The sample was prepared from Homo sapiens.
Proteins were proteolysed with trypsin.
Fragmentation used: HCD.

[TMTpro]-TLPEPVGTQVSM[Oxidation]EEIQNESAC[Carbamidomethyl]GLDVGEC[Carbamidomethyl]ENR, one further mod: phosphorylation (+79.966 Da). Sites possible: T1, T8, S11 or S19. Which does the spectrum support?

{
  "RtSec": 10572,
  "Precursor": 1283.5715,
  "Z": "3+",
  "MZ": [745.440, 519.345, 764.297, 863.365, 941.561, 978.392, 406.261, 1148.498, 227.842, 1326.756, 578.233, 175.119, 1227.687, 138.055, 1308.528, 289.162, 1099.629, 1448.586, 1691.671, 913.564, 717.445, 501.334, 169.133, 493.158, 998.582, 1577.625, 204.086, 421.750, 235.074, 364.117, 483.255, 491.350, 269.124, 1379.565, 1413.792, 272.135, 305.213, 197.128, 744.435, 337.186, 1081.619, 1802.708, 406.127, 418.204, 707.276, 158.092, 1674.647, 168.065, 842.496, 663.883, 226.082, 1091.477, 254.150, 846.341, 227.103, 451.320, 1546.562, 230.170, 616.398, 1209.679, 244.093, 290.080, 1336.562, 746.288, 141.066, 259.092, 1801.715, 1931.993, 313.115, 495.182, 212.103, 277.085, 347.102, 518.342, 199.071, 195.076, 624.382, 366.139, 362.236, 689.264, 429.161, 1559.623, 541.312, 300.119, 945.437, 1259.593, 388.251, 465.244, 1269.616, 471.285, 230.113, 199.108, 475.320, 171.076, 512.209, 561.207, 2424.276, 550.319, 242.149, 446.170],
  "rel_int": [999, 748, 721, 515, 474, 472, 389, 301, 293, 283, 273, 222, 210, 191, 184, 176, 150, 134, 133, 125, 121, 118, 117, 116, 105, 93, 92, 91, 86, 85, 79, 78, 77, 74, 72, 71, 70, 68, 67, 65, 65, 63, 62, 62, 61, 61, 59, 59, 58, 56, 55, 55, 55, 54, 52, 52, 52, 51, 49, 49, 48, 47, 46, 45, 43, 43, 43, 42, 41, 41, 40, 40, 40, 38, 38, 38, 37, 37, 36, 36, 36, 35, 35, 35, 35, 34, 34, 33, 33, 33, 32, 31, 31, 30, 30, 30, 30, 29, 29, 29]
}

The modification is assigned to S19: [TMTpro]-TLPEPVGTQVSM[Oxidation]EEIQNES[Phospho]AC[Carbamidomethyl]GLDVGEC[Carbamidomethyl]ENR. For b11 at 1413.792, y13 at 1546.562 and b15 at 1931.993, S19 gives a match and placement on S11 gives none. On the basis of b8 at 1099.629, b9 at 1227.687 and b10 at 1326.756, the site that fits is S19, not T8. The fragment evidence, b2 at 519.345, b4 at 745.440 and b6 at 941.561, agrees with S19 but not with T1.

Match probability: 99%
Fragment ions: y1-NH3 = 158.09, int PV-CO = 169.13, y1 = 175.12, int PV = 197.13, int PE-CO = 199.11, int TQ-H2O = 212.10, int NE-H2O = 226.08, int PE = 227.10, int TQ = 230.11, int SM[Oxidation] = 235.07, int IQ = 242.15, int NE = 244.09, int PVG = 254.15, int EE = 259.09, y2-NH3 = 272.14, int M[Oxidation]E = 277.09, y2 = 289.16, int EC[Carbamidomethyl] = 290.08, cleaved tag = 305.21, int GEC[Carbamidomethyl] = 347.10, int SM[Oxidation]E = 364.12, int M[Oxidation]EE = 406.13, b1 = 406.26, y3 = 418.20, int C[Carbamidomethyl]GLD = 446.17, int PVGTQ = 483.26, a2 = 491.35, int SM[Oxidation]EE = 493.16, b2-H2O = 501.33, b2 = 519.35, y4-NH3 = 561.21, y4 = 578.23, b3 = 616.40, y5-H2O = 689.26, y5 = 707.28, a4 = 717.45, b4 = 745.44, y6-H2O = 746.29, y6 = 764.30, b5 = 842.50, y7-NH3 = 846.34, y7 = 863.37, a6 = 913.56, b6 = 941.56, y8 = 978.39, b7 = 998.58, b8-H2O = 1081.62, y9 = 1091.48, b8 = 1099.63, y10 = 1148.50, b9-H2O = 1209.68, b9 = 1227.69, y11 = 1308.53, b10 = 1326.76, y12 = 1379.57, b11 = 1413.79, y13-H3PO4 = 1448.59, y13 = 1546.56, y14-H3PO4 = 1577.63, y15-H3PO4 = 1691.67, b15 = 1931.99